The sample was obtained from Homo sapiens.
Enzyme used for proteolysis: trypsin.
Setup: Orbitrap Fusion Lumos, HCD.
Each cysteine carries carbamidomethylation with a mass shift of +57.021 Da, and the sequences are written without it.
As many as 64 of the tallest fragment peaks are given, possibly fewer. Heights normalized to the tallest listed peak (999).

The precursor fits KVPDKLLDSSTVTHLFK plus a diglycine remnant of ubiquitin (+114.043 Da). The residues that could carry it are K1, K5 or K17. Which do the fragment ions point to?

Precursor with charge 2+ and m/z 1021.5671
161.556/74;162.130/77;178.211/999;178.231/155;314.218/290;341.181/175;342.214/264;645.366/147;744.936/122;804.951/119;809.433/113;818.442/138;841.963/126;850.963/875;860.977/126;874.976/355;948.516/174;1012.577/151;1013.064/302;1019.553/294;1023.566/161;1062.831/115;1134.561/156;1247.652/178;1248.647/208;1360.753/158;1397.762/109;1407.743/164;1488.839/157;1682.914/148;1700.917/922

So it is K1: K[GG]VPDKLLDSSTVTHLFK. The assignment to K1 agrees with b2 at 342.214, y13++ at 744.936 and y13 at 1488.839, while the assignment to K5 does not. b2 at 342.214, b15++ at 874.976 and y9 at 1019.553 can be explained by K1 but not by K17.

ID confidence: 0.99
Assignments:
ion	m/z
y15	1700.917
y15++	850.963
b15++	874.976
precursor-NH3++	1013.064
y9	1019.553
a2	314.218
b2	342.214
y11 13C	1248.647
y11	1247.652
internal PDK	341.181
b16++	948.516
b8	1023.566
y12	1360.753
y13	1488.839
y10	1134.561
precursor-H2O++	1012.577
y15-H2O	1682.914
y5	645.366
b14++	818.442
y15-H2O++	841.963
y13++	744.936
b14-H2O++	809.433
b12	1397.762